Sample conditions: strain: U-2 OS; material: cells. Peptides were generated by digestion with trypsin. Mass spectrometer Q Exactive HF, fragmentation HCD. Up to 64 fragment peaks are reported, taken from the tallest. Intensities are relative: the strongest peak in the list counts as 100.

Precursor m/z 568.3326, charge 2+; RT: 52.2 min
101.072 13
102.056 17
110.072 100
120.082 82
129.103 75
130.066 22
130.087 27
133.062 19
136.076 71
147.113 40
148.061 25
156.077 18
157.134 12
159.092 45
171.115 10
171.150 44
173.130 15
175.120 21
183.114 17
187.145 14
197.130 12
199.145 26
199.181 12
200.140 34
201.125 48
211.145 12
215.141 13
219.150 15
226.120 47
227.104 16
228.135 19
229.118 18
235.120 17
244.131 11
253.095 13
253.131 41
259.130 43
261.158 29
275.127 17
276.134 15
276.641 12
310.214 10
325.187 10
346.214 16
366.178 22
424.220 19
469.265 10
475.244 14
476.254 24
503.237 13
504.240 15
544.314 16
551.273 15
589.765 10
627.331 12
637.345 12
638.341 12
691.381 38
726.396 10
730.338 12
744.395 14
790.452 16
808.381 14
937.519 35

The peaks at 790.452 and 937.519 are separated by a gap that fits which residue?
The gap comes to 147.067. The residue that fits is phenylalanine (F), residue mass 147.068.

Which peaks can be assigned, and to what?
120.082 → Imm-F
129.103 → y1-18
130.087 → y1-17
147.113 → y1
171.150 → a2
199.145 → b2
346.214 → b3
469.265 → y8^2
544.314 → y5
691.381 → y6
790.452 → y7
937.519 → y8

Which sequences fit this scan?
VVFVFGPDKK
Confidence: 0.99

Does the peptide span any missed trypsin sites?
1 missed: after K9.

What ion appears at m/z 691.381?
The peak at m/z 691.381 is assigned to y6, which represents the last 6 residues (FGPDKK), charge 1+.